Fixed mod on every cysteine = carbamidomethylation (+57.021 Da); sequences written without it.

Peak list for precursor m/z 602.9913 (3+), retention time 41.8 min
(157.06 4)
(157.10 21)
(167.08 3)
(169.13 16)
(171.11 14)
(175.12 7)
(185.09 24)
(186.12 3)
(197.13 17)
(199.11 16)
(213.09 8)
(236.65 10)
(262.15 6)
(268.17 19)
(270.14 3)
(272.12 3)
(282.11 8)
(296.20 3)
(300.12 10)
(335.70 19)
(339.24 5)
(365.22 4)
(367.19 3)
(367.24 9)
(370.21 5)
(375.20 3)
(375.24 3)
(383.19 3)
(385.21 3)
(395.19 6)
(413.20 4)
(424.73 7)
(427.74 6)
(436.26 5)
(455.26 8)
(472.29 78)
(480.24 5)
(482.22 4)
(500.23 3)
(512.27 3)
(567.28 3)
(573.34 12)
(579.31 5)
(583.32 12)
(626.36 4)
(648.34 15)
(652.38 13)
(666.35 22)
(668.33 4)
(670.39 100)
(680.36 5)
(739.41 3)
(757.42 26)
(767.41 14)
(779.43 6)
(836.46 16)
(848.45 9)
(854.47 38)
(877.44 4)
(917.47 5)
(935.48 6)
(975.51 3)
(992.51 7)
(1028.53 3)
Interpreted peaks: 157.10 (int. SP-28) | 167.08 (int. SP-18) | 169.13 (a2) | 171.11 (int. VA) | 175.12 (y1) | 185.09 (int. SP) | 197.13 (b2) | 199.11 (int. PT) | 213.09 (int. PD) | 236.65 (y4(2+)) | 262.15 (y2) | 268.17 (int. PVA) | 272.12 (int. SSP) | 282.11 (int. PDS-18) | 296.20 (b3) | 300.12 (int. PDS) | 335.70 (y6(2+)) | 365.22 (int. PVAP) | 370.21 (y7-18(2+)) | 375.24 (y3) | 383.19 (int. VAPD) | 385.21 (int. LSSP) | 413.20 (int. PDSL) | 427.74 (y8(2+)) | 455.26 (y4-17) | 472.29 (y4) | 480.24 (int. PVAPD) | 500.23 (int. PDSLS) | 567.28 (int. PVAPDS) | 573.34 (y5) | 579.31 (b6) | 648.34 (b7-18) | 652.38 (y6-18) | 666.35 (b7) | 670.39 (y6) | 739.41 (y7-18) | 757.42 (y7) | 779.43 (b8) | 836.46 (y8-18) | 848.45 (b9-18) | 854.47 (y8) | 935.48 (b10-18) | 1028.53 (y10)
Proposed sequence: VPVAPDSLSSPSPTPLSR (prob. 99%)
Modified residues: none; Precursor mass error: -0.1 ppm; Bonds covered: 13 of 17; Protein: Primary cilium assembly protein FAM149B1 (FAM149B1, Q96BN6); Taxon: Homo sapiens; Neutral mass: 1805.952 Da

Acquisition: In terms of species, the sample is from Homo sapiens. Enzyme used for proteolysis: trypsin. Fragmentation used: HCD.